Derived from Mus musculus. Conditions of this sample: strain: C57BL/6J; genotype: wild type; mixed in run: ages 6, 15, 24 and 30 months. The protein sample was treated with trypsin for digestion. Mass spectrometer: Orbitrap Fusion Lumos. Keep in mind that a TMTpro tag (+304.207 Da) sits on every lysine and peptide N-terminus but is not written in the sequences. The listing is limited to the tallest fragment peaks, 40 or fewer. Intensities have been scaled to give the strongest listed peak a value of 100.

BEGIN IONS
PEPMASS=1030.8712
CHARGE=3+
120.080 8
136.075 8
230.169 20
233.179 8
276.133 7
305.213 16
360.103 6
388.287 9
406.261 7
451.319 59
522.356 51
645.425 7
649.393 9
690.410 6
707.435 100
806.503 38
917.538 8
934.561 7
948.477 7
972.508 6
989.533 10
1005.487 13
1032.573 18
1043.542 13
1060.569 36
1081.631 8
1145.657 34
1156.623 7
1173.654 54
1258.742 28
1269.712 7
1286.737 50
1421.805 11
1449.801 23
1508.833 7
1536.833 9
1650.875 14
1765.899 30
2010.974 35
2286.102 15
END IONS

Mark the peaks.
451.319: y1 +K, 522.356: y2 +A, 707.435: y4 +GQ, 806.503: y5 +V, 934.561: y6 +Q, 1081.631: y7 +F, 406.261: b1 +T, 649.393: b3 +SR, 989.533: b6 +PEN, 1060.569: b7 +A, 1173.654: b8 +I, 1286.737: b9 +I, 1449.801: b10 +Y, 1536.833: b11 +S, 1650.875: b12 +N, 1765.899: b13 +N[+0.9840], 1005.487: b15++ +ED, 690.410: y4-NH3, 917.538: y6-NH3, 972.508: b6-NH3, 1043.542: b7-NH3, 1156.623: b8-NH3, 1269.712: b9-NH3, 1032.573: a7, 1145.657: a8, 1258.742: a9, 1421.805: a10, 1508.833: a11, 276.133: int(FQ), 360.103: int(N[+0.9840]ED), 120.080: F immonium, 136.075: Y immonium, 305.213: intact tag

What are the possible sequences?
TSRPENAIIYSNN[+0.9840]EDFQVGQAK
Match confidence: fairly high
Competing matches: TSRPENAIIYSN[+0.9840]NEDFQVGQAK - very low
The peaks do not settle the modification site.

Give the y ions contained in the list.
y1, y2, y4, y5, y6 and y7.

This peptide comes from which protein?
Transketolase (Tkt, P40142), residues 472 to 493.